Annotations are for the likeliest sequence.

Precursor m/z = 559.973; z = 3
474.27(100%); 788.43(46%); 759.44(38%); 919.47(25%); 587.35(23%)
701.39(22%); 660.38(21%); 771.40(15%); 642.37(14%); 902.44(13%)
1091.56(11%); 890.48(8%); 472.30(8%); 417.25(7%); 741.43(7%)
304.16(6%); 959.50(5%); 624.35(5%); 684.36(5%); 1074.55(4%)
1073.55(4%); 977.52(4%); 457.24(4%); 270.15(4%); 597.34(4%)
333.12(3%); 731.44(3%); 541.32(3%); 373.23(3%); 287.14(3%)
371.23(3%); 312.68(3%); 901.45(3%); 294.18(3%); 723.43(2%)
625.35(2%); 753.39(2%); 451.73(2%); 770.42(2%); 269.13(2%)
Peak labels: 304.16 y2 +ER; 417.25 y3 +L; 474.27 y4 +G; 587.35 y5 +I; 294.18 y5 2+; 701.39 y6 +N; 788.43 y7 +S; 919.47 y8 +M; 373.23 b3 +KML; 472.30 b4 +V; 660.38 b6 +ST; 759.44 b7 +V; 890.48 b8 +M; 977.52 b9 +S; 1091.56 b10 +N; 287.14 y2-NH3; 457.24 y4-NH3; 770.42 y7-H2O; 771.40 y7-NH3; 902.44 y8-NH3; 451.73 y8-NH3 2+; 541.32 b5-H2O; 642.37 b6-H2O; 741.43 b7-H2O; 959.50 b9-H2O; 1073.55 b10-H2O; 333.12 MSN internal
Proposed peptides:
#1 KMLVSTVMSNIGLER - 0.99
Modified residues: none; Calculated monoisotopic mass: 1676.8953 Da; Source protein: Phosphoglucosamine mutase (glmM, Q1D498); Protein positions: 289-303; Taxon: Myxococcus xanthus; Precursor neutral mass: 1676.897 Da

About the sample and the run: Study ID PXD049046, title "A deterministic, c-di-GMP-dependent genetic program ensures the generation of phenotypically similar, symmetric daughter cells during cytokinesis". Sample: Myxococcus xanthus. Experimental condition: material: cells; treatment: biotin 100 µM and cephalexin 35 µg/ml; time: 4 h; medium: 1% CTT liquid medium; extract: streptavidin enrichment of biotinylated proteins, on-bead tryptic digest. The proteins were cleaved with trypsin. Tandem mass spectra were obtained on Orbitrap Exploris 480 by means of HCD fragmentation.